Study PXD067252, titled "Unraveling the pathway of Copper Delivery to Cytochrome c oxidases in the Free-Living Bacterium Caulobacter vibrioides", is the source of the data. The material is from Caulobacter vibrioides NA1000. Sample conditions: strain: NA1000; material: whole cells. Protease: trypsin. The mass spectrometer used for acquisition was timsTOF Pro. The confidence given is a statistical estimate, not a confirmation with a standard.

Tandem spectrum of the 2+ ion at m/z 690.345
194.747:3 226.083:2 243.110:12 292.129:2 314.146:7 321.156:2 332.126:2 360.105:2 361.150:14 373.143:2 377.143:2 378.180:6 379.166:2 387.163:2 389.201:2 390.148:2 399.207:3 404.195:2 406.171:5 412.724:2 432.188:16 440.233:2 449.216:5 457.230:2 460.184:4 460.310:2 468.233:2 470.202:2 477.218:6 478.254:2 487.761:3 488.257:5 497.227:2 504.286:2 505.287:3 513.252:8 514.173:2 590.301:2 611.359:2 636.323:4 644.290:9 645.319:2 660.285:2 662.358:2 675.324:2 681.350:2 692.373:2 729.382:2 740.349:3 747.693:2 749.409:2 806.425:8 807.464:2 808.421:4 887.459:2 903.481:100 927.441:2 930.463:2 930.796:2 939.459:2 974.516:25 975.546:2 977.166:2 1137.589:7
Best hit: GNAYAPGLMNMLK
ID confidence: 99%
Theoretical neutral mass: 1378.6737 Da; Explained intensity: 65%; Bond coverage: 7 of 12; Source protein: Acyl-CoA dehydrogenase (CCNA_02215, A0A0H3C9U5); Species: Caulobacter vibrioides; Neutral mass: 1378.675 Da
Peak labels:
* 226.083 = b(3)-NH3
* 243.110 = b(3)
* 378.180 = a(4)
* 399.207 = PGLM internal
* 406.171 = b(4)
* 449.216 = a(5)
* 460.184 = b(5)-NH3
* 477.218 = b(5)
* 487.761 = y(9) 2+
* 488.257 = y(4)-NH3
* 505.287 = y(4)
* 513.252 = PGLMN internal
* 636.323 = y(5)
* 644.290 = PGLMNM internal
* 681.350 = precursor-H2O 2+
* 749.409 = y(6)
* 806.425 = y(7)
* 903.481 = y(8)
* 974.516 = y(9)
* 1137.589 = y(10)